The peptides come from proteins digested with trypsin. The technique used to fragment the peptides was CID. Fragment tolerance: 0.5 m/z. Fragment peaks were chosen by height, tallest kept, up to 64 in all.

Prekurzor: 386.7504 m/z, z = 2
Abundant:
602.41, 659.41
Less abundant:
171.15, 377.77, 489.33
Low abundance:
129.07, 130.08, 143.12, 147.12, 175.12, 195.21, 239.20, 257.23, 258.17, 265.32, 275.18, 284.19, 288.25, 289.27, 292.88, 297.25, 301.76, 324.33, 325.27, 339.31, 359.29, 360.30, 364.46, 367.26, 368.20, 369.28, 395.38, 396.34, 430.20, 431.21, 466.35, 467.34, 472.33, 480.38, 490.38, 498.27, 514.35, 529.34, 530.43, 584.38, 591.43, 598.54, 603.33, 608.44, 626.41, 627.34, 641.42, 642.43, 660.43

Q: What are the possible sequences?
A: IGLTLQK - secure

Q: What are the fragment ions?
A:
130.08	y1-NH3
147.12	y1
171.15	b2
258.17	y2-NH3
275.18	y2
284.19	b3
301.76	y5^2+
367.26	b4-H2O
368.20	b4-H2O isotope
377.77	precursor-H2O^2+
489.33	y4
490.38	y4 isotope
498.27	b5
602.41	y5
603.33	y5 isotope
608.44	b6-H2O
626.41	b6
627.34	b6 isotope
641.42	y6-H2O
659.41	y6
660.43	y6 isotope

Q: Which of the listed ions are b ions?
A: b2, b3, b5 and b6.

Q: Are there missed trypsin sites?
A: There are none.

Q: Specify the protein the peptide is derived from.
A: Peptide chain release factor 1 (prfA, A6QIW2), residues 319 to 325.